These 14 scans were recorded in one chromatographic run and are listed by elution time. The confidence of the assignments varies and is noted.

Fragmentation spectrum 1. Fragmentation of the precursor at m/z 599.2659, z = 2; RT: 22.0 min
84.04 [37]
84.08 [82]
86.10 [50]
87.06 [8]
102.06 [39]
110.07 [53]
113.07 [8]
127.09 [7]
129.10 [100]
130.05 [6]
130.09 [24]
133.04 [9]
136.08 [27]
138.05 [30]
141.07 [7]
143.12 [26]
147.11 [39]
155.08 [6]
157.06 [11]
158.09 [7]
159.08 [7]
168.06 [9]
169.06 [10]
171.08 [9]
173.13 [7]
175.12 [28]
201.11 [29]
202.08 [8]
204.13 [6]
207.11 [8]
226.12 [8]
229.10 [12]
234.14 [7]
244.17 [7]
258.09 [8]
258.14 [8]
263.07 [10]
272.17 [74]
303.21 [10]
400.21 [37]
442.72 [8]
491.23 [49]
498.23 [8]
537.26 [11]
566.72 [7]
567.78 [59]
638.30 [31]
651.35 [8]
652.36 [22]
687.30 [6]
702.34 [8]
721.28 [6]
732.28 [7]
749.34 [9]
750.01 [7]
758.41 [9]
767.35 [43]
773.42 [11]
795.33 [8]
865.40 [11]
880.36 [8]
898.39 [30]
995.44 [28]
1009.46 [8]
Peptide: SNPMETSTSSR selected as M+1 (99%)
Chemical formula: C45H77N15O21S
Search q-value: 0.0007
Observed mass: 1196.517 Da (M+1 peak)
Stretches of unproven order: S1-N2, S7-S10
What each peak is: 175.12 -> y1 | 537.26 -> y5 | 638.30 -> y6 | 767.35 -> y7 | 898.39 -> y8 | 995.44 -> y9 | 498.23 -> y9++ | 202.08 -> b2 | 158.09 -> y1-NH3 | 749.34 -> y7-H2O | 84.04 -> imm(E-H2O) | 87.06 -> imm(N) | 102.06 -> imm(E)

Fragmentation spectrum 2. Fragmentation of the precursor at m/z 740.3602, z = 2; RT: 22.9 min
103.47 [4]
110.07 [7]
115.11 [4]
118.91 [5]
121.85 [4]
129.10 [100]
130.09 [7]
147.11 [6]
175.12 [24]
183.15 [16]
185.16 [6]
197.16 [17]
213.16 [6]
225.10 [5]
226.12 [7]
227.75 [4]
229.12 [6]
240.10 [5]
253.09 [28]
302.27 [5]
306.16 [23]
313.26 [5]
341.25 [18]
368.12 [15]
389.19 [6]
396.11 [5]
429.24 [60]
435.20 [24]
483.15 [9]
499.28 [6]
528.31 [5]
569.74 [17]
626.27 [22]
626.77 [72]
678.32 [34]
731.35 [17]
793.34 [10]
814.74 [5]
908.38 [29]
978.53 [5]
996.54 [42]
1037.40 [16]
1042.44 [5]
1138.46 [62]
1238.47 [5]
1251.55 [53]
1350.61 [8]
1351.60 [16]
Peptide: KVITEDDKDEMR selected as M+1 (99%)
Chemical formula: C60H103N17O24S
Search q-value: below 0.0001
Observed mass: 1478.706 Da (M+1 peak)
Stretches of unproven order: K8-D9
What each peak is: 175.12 -> y1 | 306.16 -> y2 | 435.20 -> y3 | 678.32 -> y5 | 793.34 -> y6 | 908.38 -> y7 | 1037.40 -> y8 | 1138.46 -> y9 | 569.74 -> y9++ | 1251.55 -> y10 | 626.27 -> y10++ | 1350.61 -> y11 | 341.25 -> b3 | 313.26 -> a3 | 731.35 -> prec-NH3++ | 185.16 -> internal VI-CO | 213.16 -> internal VI | 1351.60 -> y11 isotope

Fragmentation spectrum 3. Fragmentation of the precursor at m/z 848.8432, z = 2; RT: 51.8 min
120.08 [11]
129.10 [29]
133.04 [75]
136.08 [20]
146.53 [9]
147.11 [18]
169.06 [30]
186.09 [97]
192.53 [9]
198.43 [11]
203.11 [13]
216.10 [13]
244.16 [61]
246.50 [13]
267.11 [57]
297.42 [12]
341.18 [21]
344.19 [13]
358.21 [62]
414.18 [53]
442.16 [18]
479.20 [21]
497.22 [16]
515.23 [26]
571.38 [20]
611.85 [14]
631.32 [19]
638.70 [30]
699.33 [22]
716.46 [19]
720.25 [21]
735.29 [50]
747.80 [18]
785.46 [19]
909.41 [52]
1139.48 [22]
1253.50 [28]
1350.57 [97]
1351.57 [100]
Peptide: GQC[Carbamidomethyl]PDNDYDC[Carbamidomethyl]INPK selected as M+1 (99%)
Chemical formula: C68H102N20O27S2
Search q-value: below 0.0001
Observed mass: 1695.672 Da (M+1 peak)
Stretches of unproven order: G1-Q2, D5-D7, Y8-D9, C10-I11
What each peak is: 147.11 -> y1 | 244.16 -> y2 | 358.21 -> y3 | 631.32 -> y5 | 909.41 -> y7 | 1253.50 -> y10 | 1350.57 -> y11 | 186.09 -> b2 | 129.10 -> y1-H2O | 341.18 -> y3-NH3 | 169.06 -> b2-NH3 | 442.16 -> internal PDND | 133.04 -> imm(C(cam)) | 136.08 -> imm(Y) | 1351.57 -> y11 isotope

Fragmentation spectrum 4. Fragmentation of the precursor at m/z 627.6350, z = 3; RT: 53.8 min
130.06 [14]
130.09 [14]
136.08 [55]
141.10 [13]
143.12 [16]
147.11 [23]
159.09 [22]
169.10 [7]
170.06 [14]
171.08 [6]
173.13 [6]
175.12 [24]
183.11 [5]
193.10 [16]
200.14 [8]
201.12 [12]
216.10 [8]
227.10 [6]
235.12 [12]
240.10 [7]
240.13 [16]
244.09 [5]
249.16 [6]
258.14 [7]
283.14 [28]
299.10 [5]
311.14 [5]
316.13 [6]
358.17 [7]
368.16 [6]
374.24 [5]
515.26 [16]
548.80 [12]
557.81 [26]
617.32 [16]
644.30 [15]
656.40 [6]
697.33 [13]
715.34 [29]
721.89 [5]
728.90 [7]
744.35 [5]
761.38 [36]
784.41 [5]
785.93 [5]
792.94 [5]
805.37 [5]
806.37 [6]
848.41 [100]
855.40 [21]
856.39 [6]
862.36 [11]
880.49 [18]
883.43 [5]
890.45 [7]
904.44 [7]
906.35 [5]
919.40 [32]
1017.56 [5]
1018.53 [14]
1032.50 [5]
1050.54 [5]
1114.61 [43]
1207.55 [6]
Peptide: KAWEEAM[Oxidation]GLSGSNENIK selected as M+1 (99%)
Chemical formula: C79H126N22O29S
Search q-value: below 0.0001
Observed mass: 1879.883 Da (M+1 peak)
Stretches of unproven order: K1-A2, W3-E4, G11-S12, N13-E14, N15-I16
What each peak is: 147.11 -> y1 | 374.24 -> y3 | 617.32 -> y5 | 761.38 -> y7 | 848.41 -> y8 | 1018.53 -> y10 | 200.14 -> b2 | 515.26 -> b4 | 644.30 -> b5 | 715.34 -> b6 | 358.17 -> b6++ | 862.36 -> b7 | 919.40 -> b8 | 1032.50 -> b9 | 130.09 -> y1-NH3 | 744.35 -> y7-NH3 | 183.11 -> b2-NH3 | 697.33 -> b6-H2O | 855.40 -> b8-CH4SO | 173.13 -> internal LS-CO | 201.12 -> internal LS | 240.13 -> internal GLS-H2O | 244.09 -> internal NE | 258.14 -> internal GLS | 316.13 -> internal WE | 159.09 -> imm(W)

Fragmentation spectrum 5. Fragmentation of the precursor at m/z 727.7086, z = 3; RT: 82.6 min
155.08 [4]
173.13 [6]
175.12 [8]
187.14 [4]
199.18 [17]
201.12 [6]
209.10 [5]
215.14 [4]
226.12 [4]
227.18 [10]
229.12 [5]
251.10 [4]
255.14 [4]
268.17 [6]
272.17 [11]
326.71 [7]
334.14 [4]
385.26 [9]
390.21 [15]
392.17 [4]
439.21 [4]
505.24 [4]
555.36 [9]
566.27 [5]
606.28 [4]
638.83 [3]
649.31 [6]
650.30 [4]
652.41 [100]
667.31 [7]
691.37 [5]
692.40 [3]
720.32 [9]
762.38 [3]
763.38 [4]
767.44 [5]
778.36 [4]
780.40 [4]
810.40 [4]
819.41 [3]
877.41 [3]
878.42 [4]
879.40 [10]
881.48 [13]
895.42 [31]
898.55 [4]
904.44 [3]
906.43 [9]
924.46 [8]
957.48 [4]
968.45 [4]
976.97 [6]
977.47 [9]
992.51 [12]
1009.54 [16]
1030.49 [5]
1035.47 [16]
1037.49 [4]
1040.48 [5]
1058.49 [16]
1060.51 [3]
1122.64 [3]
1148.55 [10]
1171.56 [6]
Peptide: LIFADAGTNKIESVNTDGTGR selected as M+2 (99%)
Chemical formula: C92H151N27O34
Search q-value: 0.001
Observed mass: 2180.104 Da (M+2 peak)
Stretches of unproven order: F3-D5, A6-N9, S13-V14, G18-G20
What each peak is: 175.12 -> y1 | 390.21 -> y4 | 505.24 -> y5 | 606.28 -> y6 | 720.32 -> y7 | 906.43 -> y9 | 1035.47 -> y10 | 1148.55 -> y11 | 638.83 -> y12++ | 810.40 -> y16++ | 976.97 -> y19++ | 227.18 -> b2 | 566.27 -> y11-NH3++ | 968.45 -> y19-NH3++ | 199.18 -> a2 | 334.14 -> internal FAD | 977.47 -> y19++ isotope

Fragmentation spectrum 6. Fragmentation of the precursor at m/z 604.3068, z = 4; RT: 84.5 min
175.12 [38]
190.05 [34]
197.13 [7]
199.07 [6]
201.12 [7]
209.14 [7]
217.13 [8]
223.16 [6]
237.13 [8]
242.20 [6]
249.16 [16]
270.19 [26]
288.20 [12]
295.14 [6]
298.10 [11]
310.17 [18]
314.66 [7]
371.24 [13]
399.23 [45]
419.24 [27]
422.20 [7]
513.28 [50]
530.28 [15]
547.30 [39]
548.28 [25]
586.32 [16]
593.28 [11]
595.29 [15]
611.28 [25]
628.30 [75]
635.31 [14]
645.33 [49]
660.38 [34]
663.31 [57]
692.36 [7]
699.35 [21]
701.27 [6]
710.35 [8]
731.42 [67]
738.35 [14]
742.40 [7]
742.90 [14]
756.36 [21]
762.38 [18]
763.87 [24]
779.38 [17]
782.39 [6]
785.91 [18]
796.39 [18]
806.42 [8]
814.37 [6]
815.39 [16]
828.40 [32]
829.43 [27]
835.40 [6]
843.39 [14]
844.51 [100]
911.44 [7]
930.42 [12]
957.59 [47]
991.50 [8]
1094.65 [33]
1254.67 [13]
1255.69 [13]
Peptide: RLENDQSSTQC[Carbamidomethyl]HILALQMLR selected as M+1 (99%)
Chemical formula: C99H169N33O33S2
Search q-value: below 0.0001
Observed mass: 2413.198 Da (M+1 peak)
Stretches of unproven order: R1-L2, T9-Q10
What each peak is: 175.12 -> y1 | 288.20 -> y2 | 419.24 -> y3 | 547.30 -> y4 | 660.38 -> y5 | 731.42 -> y6 | 844.51 -> y7 | 957.59 -> y8 | 1094.65 -> y9 | 1254.67 -> y10 | 742.40 -> y12++ | 785.91 -> y13++ | 829.43 -> y14++ | 270.19 -> b2 | 399.23 -> b3 | 513.28 -> b4 | 628.30 -> b5 | 314.66 -> b5++ | 756.36 -> b6 | 843.39 -> b7 | 422.20 -> b7++ | 930.42 -> b8 | 530.28 -> y4-NH3 | 611.28 -> b5-NH3 | 738.35 -> b6-H2O | 242.20 -> a2 | 371.24 -> a3 | 298.10 -> internal C[Carbamidomethyl]H | 742.90 -> y12++ isotope

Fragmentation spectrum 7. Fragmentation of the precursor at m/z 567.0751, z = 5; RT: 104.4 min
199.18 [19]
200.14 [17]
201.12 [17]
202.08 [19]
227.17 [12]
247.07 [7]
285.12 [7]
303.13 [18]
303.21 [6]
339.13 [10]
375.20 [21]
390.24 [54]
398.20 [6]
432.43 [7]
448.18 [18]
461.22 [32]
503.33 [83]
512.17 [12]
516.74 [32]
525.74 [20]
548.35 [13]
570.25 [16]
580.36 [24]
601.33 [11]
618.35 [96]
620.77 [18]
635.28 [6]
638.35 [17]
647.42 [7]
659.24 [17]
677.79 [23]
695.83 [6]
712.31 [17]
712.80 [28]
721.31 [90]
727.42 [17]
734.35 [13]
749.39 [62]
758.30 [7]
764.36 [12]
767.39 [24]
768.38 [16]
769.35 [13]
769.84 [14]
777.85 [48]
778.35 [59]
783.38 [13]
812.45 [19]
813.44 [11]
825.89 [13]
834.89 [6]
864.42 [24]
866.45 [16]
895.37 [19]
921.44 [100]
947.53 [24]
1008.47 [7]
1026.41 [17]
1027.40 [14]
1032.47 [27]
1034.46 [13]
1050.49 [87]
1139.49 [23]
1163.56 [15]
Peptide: ISNTLMHVFHSDGDLIEGDMDLSKR selected as M+1 (95%)
Chemical formula: C120H192N34O41S2
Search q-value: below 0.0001
Observed mass: 2830.339 Da (M+1 peak)
Stretches of unproven order: I1-S2, N3-D14, K24-R25
What each peak is: 303.21 -> y2 | 390.24 -> y3 | 503.33 -> y4 | 618.35 -> y5 | 749.39 -> y6 | 375.20 -> y6++ | 864.42 -> y7 | 921.44 -> y8 | 461.22 -> y8++ | 1050.49 -> y9 | 525.74 -> y9++ | 1163.56 -> y10 | 201.12 -> b2 | 777.85 -> b14++ | 601.33 -> y5-NH3 | 1032.47 -> y9-H2O | 516.74 -> y9-H2O++ | 1008.47 -> y18-H2O++ | 398.20 -> b4-H2O | 199.18 -> internal LI-CO | 202.08 -> internal SN | 227.17 -> internal LI | 247.07 -> internal DM | 285.12 -> internal SNT-H2O | 303.13 -> internal SNT | 778.35 -> b14++ isotope

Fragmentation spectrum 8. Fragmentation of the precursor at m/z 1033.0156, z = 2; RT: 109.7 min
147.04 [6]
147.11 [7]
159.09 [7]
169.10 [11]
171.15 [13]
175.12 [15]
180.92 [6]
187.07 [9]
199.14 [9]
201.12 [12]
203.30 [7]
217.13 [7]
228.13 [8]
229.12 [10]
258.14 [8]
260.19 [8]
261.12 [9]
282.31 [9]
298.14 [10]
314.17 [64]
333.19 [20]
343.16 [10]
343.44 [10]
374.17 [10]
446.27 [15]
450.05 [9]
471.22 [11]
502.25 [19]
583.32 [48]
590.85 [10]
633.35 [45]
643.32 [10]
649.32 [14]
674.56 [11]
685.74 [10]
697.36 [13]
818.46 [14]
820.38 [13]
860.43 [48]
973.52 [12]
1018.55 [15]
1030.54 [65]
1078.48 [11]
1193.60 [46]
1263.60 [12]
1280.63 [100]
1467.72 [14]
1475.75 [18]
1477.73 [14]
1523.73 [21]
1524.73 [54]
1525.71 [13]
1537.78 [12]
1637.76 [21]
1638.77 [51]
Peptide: VVDLN[Deamidated]GWSYGIYNHISAR (60%); or VVDLNGWSYGIYNHISAR selected as M+1 (30%)
Deamidation and a 13C precursor both add about 1 Da.
Observed mass: 2064.017 Da
What each peak is (first sequence): 175.12 -> y1 | 333.19 -> y3 | 446.27 -> y4 | 583.32 -> y5 | 697.36 -> y6 | 860.43 -> y7 | 973.52 -> y8 | 1030.54 -> y9 | 1193.60 -> y10 | 1280.63 -> y11 | 1523.73 -> y13 | 1638.77 -> y14 | 199.14 -> b2 | 314.17 -> b3 | 1263.60 -> y11-NH3 | 171.15 -> a2 | 201.12 -> internal IS | 229.12 -> internal DL | 159.09 -> imm(W)

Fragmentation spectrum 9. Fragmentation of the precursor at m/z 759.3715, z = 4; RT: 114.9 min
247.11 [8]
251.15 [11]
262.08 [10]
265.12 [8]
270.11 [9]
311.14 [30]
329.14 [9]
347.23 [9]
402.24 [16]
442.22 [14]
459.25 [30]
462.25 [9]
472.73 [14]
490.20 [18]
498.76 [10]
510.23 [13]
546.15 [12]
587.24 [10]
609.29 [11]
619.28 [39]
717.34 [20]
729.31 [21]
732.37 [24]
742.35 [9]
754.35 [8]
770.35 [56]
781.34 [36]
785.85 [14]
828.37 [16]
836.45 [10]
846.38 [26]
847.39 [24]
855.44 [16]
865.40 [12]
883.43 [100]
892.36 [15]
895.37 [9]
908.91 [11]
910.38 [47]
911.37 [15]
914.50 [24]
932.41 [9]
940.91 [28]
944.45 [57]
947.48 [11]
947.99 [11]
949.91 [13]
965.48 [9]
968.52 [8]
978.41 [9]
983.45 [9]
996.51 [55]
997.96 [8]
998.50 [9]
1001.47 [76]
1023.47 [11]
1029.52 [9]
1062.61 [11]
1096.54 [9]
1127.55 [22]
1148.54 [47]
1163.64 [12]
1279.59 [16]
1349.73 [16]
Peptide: M[Oxidation]NLDPFDQYTDSQIWTSLEHAHLKK selected as M+1 (70%); or something else (30%)
Observed mass: 3033.457 Da (M+1 peak)
What each peak is: 1062.61 -> y9 | 1163.64 -> y10 | 1349.73 -> y11 | 947.48 -> y16++ | 262.08 -> b2 | 490.20 -> b4 | 587.24 -> b5

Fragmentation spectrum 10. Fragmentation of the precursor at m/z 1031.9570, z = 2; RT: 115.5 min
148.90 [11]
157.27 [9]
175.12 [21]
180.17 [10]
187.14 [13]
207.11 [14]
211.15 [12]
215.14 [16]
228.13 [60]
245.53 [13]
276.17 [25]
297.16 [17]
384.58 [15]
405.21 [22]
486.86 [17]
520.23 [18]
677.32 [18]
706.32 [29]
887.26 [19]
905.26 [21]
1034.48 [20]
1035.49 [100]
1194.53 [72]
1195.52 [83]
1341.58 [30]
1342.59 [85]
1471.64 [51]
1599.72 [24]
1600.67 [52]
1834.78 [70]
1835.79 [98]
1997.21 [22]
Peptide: VQSFEEFC[Carbamidomethyl]GGTLWDETR selected as M+2 (99%)
Chemical formula: C90H129N23O31S
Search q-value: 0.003
Observed mass: 2061.899 Da (M+2 peak)
Stretches of unproven order: V1-Q2, S3-E6, G9-L12
What each peak is: 175.12 -> y1 | 276.17 -> y2 | 405.21 -> y3 | 520.23 -> y4 | 706.32 -> y5 | 1034.48 -> y9 | 1194.53 -> y10 | 1341.58 -> y11 | 228.13 -> b2 | 297.16 -> b3-H2O | 1035.49 -> y9 isotope | 1195.52 -> y10 isotope | 1342.59 -> y11 isotope

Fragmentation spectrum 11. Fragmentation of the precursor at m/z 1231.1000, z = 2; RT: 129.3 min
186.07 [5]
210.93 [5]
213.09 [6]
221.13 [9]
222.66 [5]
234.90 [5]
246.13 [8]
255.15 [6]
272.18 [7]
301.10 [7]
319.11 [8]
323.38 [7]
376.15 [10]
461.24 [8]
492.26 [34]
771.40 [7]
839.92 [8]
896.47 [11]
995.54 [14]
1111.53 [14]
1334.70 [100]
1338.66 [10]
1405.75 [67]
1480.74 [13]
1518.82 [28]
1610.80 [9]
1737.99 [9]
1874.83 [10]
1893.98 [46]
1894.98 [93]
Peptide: TFC[Carbamidomethyl]GTPDYIAPEIVLYQPYGR selected as M+1 (90%)
Chemical formula: C114H166N26O33S
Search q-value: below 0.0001
Observed mass: 2460.185 Da (M+1 peak)
Stretches of unproven order: T1-T5, P6-Y8, P11-I13, L15-Q17, P18-R21
What each peak is: 492.26 -> y4 | 896.47 -> y7 | 995.54 -> y8 | 1334.70 -> y11 | 1405.75 -> y12 | 1518.82 -> y13 | 1893.98 -> y16 | 221.13 -> a2 | 213.09 -> internal PD | 301.10 -> internal C[Carbamidomethyl]GT-H2O | 319.11 -> internal C[Carbamidomethyl]GT | 376.15 -> internal PDY | 1894.98 -> y16 isotope

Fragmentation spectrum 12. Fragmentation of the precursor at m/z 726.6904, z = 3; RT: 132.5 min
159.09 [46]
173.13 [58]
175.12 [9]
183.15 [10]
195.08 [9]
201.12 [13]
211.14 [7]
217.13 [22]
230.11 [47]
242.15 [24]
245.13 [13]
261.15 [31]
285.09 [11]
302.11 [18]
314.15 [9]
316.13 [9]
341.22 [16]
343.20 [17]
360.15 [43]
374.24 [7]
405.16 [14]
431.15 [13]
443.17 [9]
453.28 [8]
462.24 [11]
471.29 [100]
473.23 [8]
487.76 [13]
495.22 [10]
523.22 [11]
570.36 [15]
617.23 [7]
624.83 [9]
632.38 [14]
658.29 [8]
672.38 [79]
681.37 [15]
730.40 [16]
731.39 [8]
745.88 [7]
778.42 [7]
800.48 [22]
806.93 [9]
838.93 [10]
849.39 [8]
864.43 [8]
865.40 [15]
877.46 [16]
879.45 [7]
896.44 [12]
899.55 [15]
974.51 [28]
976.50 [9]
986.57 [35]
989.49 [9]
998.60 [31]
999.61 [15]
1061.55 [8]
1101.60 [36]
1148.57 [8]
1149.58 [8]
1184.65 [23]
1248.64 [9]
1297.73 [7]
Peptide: TQLPFDYYSSPFC[Carbamidomethyl]VPIGGK selected as M+2 (99%)
Chemical formula: C102H146N22O29S
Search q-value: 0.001
Observed mass: 2177.049 Da (M+2 peak)
Stretches of unproven order: T1-Q2, P4-Y7, G17-K19
What each peak is: 261.15 -> y3 | 374.24 -> y4 | 471.29 -> y5 | 570.36 -> y6 | 730.40 -> y7 | 877.46 -> y8 | 974.51 -> y9 | 487.76 -> y9++ | 1061.55 -> y10 | 1148.57 -> y11 | 230.11 -> b2 | 343.20 -> b3 | 865.40 -> b7 | 360.15 -> internal PFD | 405.16 -> internal PFC[Carbamidomethyl] | 473.23 -> internal LPFD | 523.22 -> internal PFDY | 1149.58 -> y11 isotope

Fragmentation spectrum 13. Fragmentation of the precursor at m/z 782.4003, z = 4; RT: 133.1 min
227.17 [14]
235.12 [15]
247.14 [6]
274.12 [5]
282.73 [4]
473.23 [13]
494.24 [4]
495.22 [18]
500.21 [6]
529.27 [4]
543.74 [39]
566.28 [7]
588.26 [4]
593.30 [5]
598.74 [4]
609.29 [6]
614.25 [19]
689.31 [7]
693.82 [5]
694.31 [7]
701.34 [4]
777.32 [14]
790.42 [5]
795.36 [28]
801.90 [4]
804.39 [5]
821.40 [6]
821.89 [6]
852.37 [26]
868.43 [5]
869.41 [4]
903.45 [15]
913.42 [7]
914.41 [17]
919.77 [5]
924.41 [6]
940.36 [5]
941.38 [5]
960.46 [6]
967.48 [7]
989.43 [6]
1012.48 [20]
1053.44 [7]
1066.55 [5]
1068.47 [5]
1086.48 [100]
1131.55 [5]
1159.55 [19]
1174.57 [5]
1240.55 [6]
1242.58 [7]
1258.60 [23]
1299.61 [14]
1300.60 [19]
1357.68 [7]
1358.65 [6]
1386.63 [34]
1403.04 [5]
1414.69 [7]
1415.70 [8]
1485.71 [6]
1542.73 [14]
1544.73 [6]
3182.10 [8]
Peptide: LLGSFQNIEHVFVVGVSGGVPHYTDYYK selected as M+1 (85%); or something else (15%)
Chemical formula: C147H213N35O41
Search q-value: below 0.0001
Observed mass: 3125.572 Da (M+1 peak)
Stretches of unproven order: G3-V13, G19-V20, Y26-K28
What each peak is: 473.23 -> y3 | 588.26 -> y4 | 689.31 -> y5 | 852.37 -> y6 | 989.43 -> y7 | 495.22 -> y7++ | 1086.48 -> y8 | 543.74 -> y8++ | 1242.58 -> y10 | 1299.61 -> y11 | 1386.63 -> y12 | 693.82 -> y12++ | 1485.71 -> y13 | 1542.73 -> y14 | 821.40 -> y15++ | 227.17 -> b2 | 1068.47 -> y8-H2O | 1174.57 -> y21-H2O++ | 235.12 -> internal PH | 247.14 -> internal VF | 614.25 -> internal PHYTD | 777.32 -> internal PHYTDY

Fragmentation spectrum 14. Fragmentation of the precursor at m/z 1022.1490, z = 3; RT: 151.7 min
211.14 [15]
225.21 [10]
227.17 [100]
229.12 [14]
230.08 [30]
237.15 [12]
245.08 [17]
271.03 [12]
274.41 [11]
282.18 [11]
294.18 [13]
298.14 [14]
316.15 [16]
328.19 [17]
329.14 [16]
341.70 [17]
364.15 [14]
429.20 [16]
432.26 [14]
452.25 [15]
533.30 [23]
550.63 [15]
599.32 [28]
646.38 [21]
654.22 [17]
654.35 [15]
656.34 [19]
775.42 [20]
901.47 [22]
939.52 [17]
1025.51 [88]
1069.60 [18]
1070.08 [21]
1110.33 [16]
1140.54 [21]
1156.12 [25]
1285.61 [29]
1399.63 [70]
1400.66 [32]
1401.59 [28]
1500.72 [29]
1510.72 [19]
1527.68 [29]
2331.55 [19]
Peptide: DNVAGVMLPIFESYQDGSDSYELTGLSR selected as M+1 (90%)
Chemical formula: C133H203N33O48S
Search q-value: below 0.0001
Observed mass: 3063.425 Da (M+1 peak)
Stretches of unproven order: D1-N2, A4-Y14, D16-S18, S20-Y21, G25-R28
What each peak is: 432.26 -> y4 | 533.30 -> y5 | 646.38 -> y6 | 775.42 -> y7 | 1025.51 -> y9 | 1140.54 -> y10 | 1399.63 -> y13 | 1527.68 -> y14 | 230.08 -> b2 | 329.14 -> b3

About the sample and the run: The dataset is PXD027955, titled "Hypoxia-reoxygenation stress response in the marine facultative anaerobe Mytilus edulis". organism=Mytilus edulis. The study tests how isolated mitochondria of the blue mussel respond to acute hypoxia-reoxygenation stress (10 min anoxia then 15 min reoxygenation) compared with normoxic controls. Enriched mitochondrial phosphoproteins were analysed by label-free LC-MS/MS in five biological replicates per condition. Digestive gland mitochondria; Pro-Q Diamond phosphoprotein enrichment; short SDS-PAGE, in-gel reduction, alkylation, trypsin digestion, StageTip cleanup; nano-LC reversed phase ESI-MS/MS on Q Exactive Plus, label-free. Recorded for this sample: material: digestive gland mitochondria; extract: phosphoprotein enrichment; treatment: hypoxia-reoxygenation (10 min anoxia, 15 min reoxygenation). The protease here was trypsin.